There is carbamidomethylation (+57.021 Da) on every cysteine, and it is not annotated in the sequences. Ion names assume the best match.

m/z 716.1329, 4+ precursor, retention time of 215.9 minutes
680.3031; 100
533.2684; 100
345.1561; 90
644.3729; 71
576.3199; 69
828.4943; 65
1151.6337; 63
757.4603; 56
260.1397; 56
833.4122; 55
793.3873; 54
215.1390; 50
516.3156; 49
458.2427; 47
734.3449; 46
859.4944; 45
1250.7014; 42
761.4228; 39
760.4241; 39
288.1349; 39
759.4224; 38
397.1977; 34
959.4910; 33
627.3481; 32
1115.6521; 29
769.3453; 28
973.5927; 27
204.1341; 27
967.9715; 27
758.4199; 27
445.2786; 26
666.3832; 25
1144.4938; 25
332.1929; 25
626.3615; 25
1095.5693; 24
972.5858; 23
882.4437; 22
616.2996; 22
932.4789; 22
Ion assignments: y2 = 204.1341 | y3 = 332.1929 | y4 = 445.2786 | y5 = 516.3156 | y6 = 644.3729 | y7 = 757.4603 | y8 = 828.4943 | y20 2+ = 1095.5693 | b2 = 288.1349 | b3 = 345.1561 | b4 = 458.2427 | b17 2+ = 967.9715 | y6-NH3 = 627.3481 | a2 = 260.1397
Peptide: [Delta:H(2)C(2)]-NFGLLTPIEQHHAETYGVALQALQGK (toss-up)

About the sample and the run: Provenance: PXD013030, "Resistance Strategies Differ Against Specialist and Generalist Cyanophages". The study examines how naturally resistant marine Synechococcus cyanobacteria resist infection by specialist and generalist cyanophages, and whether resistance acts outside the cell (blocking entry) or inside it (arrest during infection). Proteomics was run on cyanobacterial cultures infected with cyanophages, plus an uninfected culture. Proteins extracted in 2% SDC with sonication, reduced, alkylated and digested twice with trypsin, desalted on C18 tips; label-free reverse-phase nanoLC (180 min gradient) on a Q Exactive Plus, positive mode, top-10 HCD. Sample conditions: organism: Synechococcus; treatment: cyanophage infection. Protein cleavage by trypsin. Fragmented by HCD.